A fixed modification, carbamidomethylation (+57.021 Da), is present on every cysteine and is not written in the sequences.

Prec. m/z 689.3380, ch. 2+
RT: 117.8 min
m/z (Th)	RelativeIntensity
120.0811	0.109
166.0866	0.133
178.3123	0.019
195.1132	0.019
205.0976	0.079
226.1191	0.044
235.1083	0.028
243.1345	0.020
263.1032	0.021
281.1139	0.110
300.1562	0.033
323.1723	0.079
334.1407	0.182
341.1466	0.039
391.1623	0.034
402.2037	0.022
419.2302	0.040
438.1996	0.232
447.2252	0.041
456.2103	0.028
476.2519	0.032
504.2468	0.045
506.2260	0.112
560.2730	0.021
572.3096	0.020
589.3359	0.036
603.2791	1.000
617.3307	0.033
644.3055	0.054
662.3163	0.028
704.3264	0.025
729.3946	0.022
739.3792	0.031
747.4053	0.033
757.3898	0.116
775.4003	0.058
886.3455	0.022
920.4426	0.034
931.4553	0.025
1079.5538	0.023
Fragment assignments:
120.0811 → Imm-F
166.0866 → y1
195.1132 → int PP
205.0976 → b2
226.1191 → int PQ
243.1345 → int EI
263.1032 → y2-H2O
281.1139 → y2
300.1562 → int GEI
323.1723 → int PPQ
334.1407 → b3
341.1466 → int PQN[Deamidated]
391.1623 → y3-H2O
419.2302 → a4
438.1996 → int PPQN[Deamidated]
447.2252 → b4
476.2519 → a5
504.2468 → b5
506.2260 → y4
589.3359 → a6
603.2791 → y5
617.3307 → b6
704.3264 → y6
747.4053 → a8
757.3898 → b8-H2O
775.4003 → b8
931.4553 → y9
1079.5538 → b11-H2O
Hits:
  FGEIGLGTPPQN[Deamidated]F [0.99]
Molecular formula: C64H92N14O20
Theoretical neutral mass: 1376.6612 Da
Error: +0.2 ppm
Intensity explained: 89%
Bond coverage: 10 of 12
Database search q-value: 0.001
Precursor neutral mass: 1376.661 Da

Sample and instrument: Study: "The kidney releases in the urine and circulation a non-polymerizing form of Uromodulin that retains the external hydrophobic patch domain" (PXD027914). Taxonomy: Homo sapiens. Experimental condition: method: Orbitrap Fusion Lumos, chymotrypsin digest, EThcD. Enzymatic digestion was performed using chymotrypsin. Fragmentation mode: HCD.